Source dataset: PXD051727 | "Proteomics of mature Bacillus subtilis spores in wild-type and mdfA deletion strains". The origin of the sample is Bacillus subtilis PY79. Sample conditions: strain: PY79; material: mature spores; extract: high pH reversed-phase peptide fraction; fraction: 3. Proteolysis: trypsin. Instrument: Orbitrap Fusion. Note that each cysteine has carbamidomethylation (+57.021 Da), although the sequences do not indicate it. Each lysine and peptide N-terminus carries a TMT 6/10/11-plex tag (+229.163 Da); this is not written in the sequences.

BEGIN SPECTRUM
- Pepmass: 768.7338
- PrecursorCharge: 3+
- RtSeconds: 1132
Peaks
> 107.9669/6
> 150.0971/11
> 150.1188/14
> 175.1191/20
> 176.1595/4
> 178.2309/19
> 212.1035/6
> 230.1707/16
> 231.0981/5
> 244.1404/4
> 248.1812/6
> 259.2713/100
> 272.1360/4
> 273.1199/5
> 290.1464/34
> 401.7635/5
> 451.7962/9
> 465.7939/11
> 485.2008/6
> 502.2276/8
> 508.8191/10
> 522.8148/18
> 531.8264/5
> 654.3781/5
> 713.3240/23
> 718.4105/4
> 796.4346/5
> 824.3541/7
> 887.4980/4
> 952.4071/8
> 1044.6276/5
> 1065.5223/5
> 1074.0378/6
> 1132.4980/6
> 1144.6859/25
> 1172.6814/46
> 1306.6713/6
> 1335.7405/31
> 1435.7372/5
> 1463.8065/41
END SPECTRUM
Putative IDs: {"TKNQNQYQQPNPDDR": "90%"}
Molecular formula: C91[13C]8H156N28[15N]2O33
Mass error: +5.9 ppm
Matched intensity: 59%
Bonds covered: 10 of 14
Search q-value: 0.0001
Protein's organism: Bacillus subtilis
Neutral mass: 2303.180 Da
Residues whose order the peaks leave open: T1-N3, P10-N11, P12-D13
Fragment annotation:
ion	m/z
b6	1172.6814
b8	1463.8065
y2	290.1464
b7	1335.7405
a6	1144.6859
y6	713.3240
y1	175.1191
b5++	522.8148
intact tag	230.1707
b4++	465.7939
y4	502.2276
y8-NH3	952.4071
y7-NH3	824.3541
y9	1132.4980
internal PN	212.1035
y4-NH3	485.2008
b9++	796.4346
b5	1044.6276
b3++	401.7635
y2-NH3	273.1199
y2-H2O	272.1360